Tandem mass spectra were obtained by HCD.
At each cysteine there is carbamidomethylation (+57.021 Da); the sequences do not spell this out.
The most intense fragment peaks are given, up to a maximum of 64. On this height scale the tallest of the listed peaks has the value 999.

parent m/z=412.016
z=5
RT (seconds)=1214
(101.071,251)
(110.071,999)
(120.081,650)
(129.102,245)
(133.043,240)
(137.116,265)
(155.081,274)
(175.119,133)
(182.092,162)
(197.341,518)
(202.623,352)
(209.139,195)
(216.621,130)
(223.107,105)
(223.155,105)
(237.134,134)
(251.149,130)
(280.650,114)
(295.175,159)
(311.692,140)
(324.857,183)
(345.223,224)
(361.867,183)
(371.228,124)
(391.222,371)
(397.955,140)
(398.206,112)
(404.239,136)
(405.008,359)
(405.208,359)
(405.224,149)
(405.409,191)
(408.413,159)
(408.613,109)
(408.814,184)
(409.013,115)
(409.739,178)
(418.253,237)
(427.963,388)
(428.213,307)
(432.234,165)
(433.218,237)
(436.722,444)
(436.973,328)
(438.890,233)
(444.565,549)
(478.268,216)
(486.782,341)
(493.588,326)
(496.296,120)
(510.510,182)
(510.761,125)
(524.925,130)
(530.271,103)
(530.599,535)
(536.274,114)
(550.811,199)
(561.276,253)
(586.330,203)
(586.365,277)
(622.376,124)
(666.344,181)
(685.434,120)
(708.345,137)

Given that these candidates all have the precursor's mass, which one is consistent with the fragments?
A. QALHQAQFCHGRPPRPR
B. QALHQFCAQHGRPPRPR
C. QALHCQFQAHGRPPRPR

Select B (QALHQFCAQHGRPPRPR).

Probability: 0.99
Interpreted peaks: 101.071: a1+ | 110.071: Imm-H | 120.081: Imm-F | 133.043: Imm-C(cam) | 175.119: y1+ | 182.092: b2-H2O+ | 216.621: b4-H2O++ | 223.155: int(LH-CO) | 251.149: int(LH) | 280.650: b5-H2O++ | 295.175: b3-H2O+ | 311.692: y5++ | 324.857: y8+++ | 391.222: y10+++ | 408.413: prec-H2O^5 | 408.613: prec-NH3^5 | 408.814: prec-NH3^5 M+1 | 409.013: prec-NH3^5 M+2 | 409.739: y7-NH3++ | 418.253: y7++ | 432.234: b4-H2O+ | 433.218: b4-NH3+ | 444.565: y11+++ | 478.268: y8-NH3++ | 486.782: y8++ | 493.588: y12+++ | 536.274: y13+++ | 550.811: y9++ | 561.276: b5-NH3+ | 586.330: y10++ | 622.376: y5+ | 666.344: y11++ | 708.345: b6-NH3+